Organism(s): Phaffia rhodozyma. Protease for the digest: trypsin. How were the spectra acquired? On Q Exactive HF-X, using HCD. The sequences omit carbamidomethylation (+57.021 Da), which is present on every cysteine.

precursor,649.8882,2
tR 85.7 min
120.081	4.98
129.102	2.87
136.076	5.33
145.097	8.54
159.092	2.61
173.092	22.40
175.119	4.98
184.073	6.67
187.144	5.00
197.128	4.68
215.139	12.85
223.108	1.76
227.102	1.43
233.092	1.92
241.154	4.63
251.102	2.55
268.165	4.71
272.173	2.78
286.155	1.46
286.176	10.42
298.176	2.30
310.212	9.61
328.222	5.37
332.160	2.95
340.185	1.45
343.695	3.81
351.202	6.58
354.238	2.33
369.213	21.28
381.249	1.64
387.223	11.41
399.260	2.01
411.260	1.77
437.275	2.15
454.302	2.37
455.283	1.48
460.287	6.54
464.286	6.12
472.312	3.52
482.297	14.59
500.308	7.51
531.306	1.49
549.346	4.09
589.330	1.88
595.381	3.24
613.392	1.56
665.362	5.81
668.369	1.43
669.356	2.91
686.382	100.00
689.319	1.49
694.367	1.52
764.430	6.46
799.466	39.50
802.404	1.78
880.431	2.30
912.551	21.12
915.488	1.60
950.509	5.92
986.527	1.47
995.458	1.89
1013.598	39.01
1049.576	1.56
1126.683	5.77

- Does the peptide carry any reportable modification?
  No, none.

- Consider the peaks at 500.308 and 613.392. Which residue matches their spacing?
  Peak-to-peak difference 113.084; matches leucine or isoleucine (L/I), residue mass 113.084.

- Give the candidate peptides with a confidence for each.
  TAITLLPELTAR 99%

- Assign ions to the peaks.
  145.097 a2; 173.092 b2; 175.119 y1; 187.144 int(IT-CO); 197.128 int(IT-H2O); 215.139 int(IT); 227.102 int(PE); 268.165 b3-H2O; 286.176 b3; 310.212 int(ITL-H2O); 328.222 int(ITL); 340.185 int(LPE); 343.695 y6++; 369.213 b4-H2O; 387.223 b4; 399.260 int(AITL); 460.287 y4; 472.312 a5; 482.297 b5-H2O; 500.308 b5; 589.330 y5; 595.381 b6-H2O; 613.392 b6; 668.369 y6-H2O; 669.356 y6-NH3; 686.382 y6; 799.466 y7; 912.551 y8; 1013.598 y9; 1126.683 y10
Another precursor seems to contribute: YSVWVGNLSFK, 2+, precursor 650.34. Ions: 251.102 b2; 665.362 y6; 764.430 y7; 950.509 y8; 1049.576 y9